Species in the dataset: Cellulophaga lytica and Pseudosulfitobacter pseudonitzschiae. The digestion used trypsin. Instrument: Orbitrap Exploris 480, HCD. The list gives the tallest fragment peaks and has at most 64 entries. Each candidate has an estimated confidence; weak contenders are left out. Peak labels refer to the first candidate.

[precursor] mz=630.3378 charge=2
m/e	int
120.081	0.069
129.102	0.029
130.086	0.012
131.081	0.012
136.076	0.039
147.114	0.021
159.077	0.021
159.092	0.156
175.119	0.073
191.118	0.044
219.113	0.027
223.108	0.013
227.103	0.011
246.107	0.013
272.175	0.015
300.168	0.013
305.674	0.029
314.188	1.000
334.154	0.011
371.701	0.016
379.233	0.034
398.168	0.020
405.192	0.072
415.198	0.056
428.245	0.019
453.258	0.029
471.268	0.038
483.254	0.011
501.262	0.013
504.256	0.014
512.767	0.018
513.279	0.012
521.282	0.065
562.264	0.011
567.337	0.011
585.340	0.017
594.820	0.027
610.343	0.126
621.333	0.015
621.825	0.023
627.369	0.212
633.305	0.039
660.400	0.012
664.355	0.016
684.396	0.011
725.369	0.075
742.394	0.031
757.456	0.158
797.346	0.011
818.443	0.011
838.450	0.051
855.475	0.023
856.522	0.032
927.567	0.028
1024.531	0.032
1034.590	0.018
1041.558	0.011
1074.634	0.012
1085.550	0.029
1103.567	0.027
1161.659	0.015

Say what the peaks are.
y1 +R	175.119
y5	627.369
y5(2+)	314.188
y6 +D	742.394
y6(2+)	371.701
y7 +L	855.475
y7(2+)	428.245
y8 +W	1041.558
y8(2+)	521.282
y9(2+) +F	594.820
b2 +AF	219.113
b3 +W	405.192
b5 +LD	633.305
b9	1085.550
y5-NH3	610.343
y5-NH3(2+)	305.674
y6-NH3	725.369
y7-NH3	838.450
y8-NH3	1024.531
y8-NH3(2+)	512.767
a2	191.118
precursor-H2O(2+)	621.333
precursor-NH3(2+)	621.825
int. WL-CO	272.175
int. WL	300.168
int. FW	334.154
int. WLD	415.198
int. PAQR	453.258
int. FWLD	562.264
imm. F	120.081
imm. W	159.092

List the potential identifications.
AFWLDPAQRR, secure, 99%

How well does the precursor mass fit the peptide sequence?
The m/z calculates to 630.3358, so the error is +3.1 ppm.

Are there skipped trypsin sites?
1, after R9.

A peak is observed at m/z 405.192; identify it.
The peak at m/z 405.192 is assigned to b3, which represents the first 3 residues (AFW), charge 1+.